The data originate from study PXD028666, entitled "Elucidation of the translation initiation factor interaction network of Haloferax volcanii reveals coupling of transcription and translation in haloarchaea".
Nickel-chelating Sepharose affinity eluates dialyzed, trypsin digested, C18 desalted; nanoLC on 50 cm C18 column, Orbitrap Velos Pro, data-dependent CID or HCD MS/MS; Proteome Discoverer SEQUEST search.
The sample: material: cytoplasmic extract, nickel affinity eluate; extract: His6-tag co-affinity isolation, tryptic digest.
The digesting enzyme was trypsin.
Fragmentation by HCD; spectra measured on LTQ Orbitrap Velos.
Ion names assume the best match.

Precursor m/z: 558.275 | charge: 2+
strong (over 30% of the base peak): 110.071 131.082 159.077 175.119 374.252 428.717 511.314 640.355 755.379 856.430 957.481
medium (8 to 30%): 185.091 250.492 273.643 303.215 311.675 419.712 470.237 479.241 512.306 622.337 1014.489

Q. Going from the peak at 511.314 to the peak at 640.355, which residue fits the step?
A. A difference of 129.041 is observed; it matches glutamate (E), residue mass 129.043.

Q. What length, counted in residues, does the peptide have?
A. It contains 10 residues.

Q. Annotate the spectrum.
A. 856.430 [y7], 640.355 [y5], 755.379 [y6], 175.119 [y1], 428.717 [y7++], 511.314 [y4], 159.077 [b2], 374.252 [y3], 131.082 [a2], 110.071 [imm(H)], 957.481 [y8], 419.712 [y7-H2O++], 479.241 [y8++], 303.215 [y2], 311.675 [y5-H2O++], 622.337 [y5-H2O], 470.237 [y8-H2O++], 1014.489 [y9]

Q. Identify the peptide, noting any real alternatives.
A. {"TGTTDEHAKR": 0.99}